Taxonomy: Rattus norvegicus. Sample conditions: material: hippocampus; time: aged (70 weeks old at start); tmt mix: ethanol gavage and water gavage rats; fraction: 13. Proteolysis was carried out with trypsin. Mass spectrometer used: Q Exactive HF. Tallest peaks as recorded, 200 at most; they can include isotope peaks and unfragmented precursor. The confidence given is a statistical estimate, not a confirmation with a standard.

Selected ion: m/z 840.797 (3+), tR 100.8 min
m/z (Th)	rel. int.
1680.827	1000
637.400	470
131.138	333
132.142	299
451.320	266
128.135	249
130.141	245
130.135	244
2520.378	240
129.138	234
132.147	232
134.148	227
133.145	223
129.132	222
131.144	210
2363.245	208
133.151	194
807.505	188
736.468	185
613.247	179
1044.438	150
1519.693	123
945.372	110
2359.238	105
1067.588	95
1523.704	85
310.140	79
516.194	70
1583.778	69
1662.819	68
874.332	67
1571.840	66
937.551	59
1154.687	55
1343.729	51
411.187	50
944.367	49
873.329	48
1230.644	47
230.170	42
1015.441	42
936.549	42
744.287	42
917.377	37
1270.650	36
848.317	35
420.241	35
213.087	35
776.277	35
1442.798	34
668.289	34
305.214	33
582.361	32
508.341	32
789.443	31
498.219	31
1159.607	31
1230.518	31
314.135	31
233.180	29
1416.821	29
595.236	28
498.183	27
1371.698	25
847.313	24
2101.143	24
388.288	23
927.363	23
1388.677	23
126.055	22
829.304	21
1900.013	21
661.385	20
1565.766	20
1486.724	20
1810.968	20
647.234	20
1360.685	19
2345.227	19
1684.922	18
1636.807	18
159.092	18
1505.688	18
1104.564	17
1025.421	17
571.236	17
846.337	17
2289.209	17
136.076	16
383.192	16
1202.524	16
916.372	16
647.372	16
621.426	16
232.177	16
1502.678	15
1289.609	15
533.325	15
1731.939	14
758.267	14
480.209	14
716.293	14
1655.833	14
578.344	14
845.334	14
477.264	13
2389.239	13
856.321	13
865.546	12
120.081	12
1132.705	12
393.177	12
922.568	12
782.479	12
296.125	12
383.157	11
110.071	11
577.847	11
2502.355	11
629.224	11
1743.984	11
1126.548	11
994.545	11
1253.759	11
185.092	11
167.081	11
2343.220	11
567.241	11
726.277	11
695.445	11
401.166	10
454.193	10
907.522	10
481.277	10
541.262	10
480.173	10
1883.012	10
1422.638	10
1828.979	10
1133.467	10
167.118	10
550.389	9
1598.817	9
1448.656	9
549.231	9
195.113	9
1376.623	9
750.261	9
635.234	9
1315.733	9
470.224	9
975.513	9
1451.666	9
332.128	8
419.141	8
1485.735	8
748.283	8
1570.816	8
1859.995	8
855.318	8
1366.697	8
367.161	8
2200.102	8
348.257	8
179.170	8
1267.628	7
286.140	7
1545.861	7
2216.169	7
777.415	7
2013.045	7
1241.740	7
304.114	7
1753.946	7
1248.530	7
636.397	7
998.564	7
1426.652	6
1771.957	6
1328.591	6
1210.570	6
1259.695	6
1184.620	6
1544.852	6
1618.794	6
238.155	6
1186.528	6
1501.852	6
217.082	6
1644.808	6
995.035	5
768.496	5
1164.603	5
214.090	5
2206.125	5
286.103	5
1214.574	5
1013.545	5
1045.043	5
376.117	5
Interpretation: none found
Precursor neutral mass: 2519.369 Da